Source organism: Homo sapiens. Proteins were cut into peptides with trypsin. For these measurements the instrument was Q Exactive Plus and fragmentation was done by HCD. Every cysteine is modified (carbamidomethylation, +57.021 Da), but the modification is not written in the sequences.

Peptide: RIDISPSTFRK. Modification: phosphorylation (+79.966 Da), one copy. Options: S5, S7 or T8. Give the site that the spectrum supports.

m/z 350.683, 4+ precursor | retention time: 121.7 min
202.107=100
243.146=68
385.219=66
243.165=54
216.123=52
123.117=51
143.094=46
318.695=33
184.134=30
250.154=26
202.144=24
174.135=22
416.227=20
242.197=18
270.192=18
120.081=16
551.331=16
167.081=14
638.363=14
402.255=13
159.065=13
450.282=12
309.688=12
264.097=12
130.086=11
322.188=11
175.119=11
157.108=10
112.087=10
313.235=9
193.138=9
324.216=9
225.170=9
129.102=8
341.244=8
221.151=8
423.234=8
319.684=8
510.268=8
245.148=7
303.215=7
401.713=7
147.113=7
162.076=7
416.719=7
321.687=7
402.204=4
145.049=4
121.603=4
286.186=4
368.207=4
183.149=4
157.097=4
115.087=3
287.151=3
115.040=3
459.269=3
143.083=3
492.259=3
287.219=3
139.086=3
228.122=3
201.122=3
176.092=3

Supporting ion data: y5 2+ at 319.684, y6 2+ at 368.207 and y5 at 638.363. Fit: S5, not S7. Checked against y5 2+ at 319.684, y4 at 551.331 and y5 at 638.363: S5 fits, no fit for T8. Assigned site S5: RIDIS[+79.9663]PSTFRK.

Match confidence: 0.99
Peak identities: b3 = 385.219, a2 = 242.197, b2 = 270.192, immonium F = 120.081, y4 = 551.331, y5 = 638.363, y3 = 450.282, y1-NH3 = 130.086, immonium R-NH3 = 112.087, y1-H2O = 129.102, y5 2+ = 319.684, y2 = 303.215, y1 = 147.113, y2-NH3 = 286.186, y6 2+ = 368.207, y8-H3PO4 2+ = 459.269, internal-STFR = 492.259